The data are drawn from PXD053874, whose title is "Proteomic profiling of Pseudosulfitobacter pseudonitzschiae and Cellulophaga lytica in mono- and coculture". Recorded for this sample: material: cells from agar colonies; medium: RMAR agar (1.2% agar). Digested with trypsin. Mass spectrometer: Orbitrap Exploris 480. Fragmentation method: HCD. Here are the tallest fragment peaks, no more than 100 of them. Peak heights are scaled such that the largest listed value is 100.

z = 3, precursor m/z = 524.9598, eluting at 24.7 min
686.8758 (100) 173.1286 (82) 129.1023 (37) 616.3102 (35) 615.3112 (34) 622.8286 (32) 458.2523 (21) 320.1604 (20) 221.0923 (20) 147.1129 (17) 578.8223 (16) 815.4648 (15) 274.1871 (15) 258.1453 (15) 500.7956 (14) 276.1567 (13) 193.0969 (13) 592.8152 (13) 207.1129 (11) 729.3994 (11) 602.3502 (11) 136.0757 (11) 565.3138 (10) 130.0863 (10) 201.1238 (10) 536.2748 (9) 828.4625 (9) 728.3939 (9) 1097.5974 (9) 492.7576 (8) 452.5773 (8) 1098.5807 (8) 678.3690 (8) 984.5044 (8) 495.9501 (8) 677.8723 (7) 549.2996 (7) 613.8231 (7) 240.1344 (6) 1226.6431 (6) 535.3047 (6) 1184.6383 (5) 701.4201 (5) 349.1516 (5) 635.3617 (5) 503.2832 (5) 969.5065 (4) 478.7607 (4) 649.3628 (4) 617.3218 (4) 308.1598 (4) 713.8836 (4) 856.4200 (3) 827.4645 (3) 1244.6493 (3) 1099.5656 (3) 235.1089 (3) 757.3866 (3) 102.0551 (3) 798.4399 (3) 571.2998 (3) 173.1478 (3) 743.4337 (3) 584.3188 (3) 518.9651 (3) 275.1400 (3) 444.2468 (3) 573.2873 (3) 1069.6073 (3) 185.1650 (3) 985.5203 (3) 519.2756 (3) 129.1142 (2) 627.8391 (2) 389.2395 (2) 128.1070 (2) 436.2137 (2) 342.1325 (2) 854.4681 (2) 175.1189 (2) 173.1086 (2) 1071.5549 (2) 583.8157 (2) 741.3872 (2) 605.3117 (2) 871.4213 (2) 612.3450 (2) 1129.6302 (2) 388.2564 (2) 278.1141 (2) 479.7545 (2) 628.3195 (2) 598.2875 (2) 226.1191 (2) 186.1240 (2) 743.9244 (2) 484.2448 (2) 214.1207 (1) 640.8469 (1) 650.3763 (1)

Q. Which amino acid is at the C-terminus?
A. It is lysine (K).

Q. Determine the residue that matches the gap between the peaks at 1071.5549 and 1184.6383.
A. The match is leucine or isoleucine (L/I): gap 113.0834, residue mass 113.0841.

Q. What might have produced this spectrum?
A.
1. SIKDELRDNLIEK	near certain, 99%

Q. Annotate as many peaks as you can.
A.
| m/z | ion |
|---|---|
| 102.0551 | E immonium |
| 129.1023 | y1-H2O |
| 129.1142 | R immonium |
| 130.0863 | y1-NH3 |
| 147.1129 | y1 |
| 173.1286 | a2 |
| 201.1238 | b2 |
| 258.1453 | y2-H2O |
| 276.1567 | y2 |
| 389.2395 | y3 |
| 444.2468 | b4 |
| 458.2523 | y11+++ |
| 495.9501 | y12+++ |
| 500.7956 | y8++ |
| 519.2756 | precursor-NH3+++ |
| 536.2748 | b9++ |
| 565.3138 | y9++ |
| 573.2873 | b5 |
| 583.8157 | b10-H2O++ |
| 592.8152 | b10++ |
| 613.8231 | y10-H2O++ |
| 622.8286 | y10++ |
| 640.8469 | b11-NH3++ |
| 649.3628 | b11++ |
| 677.8723 | y11-H2O++ |
| 678.3690 | y11-NH3++ |
| 686.8758 | y11++ |
| 713.8836 | b12++ |
| 1071.5549 | b9 |
| 1129.6302 | y9 |
| 1184.6383 | b10 |
| 1226.6431 | y10-H2O |
| 1244.6493 | y10 |
Probable co-eluting peptide: GYVIPEDVR (2+), giving y1 175.1189, b2 221.0923, y2 274.1871, b3 320.1604, y5 615.3112, y6 728.3939, y7 827.4645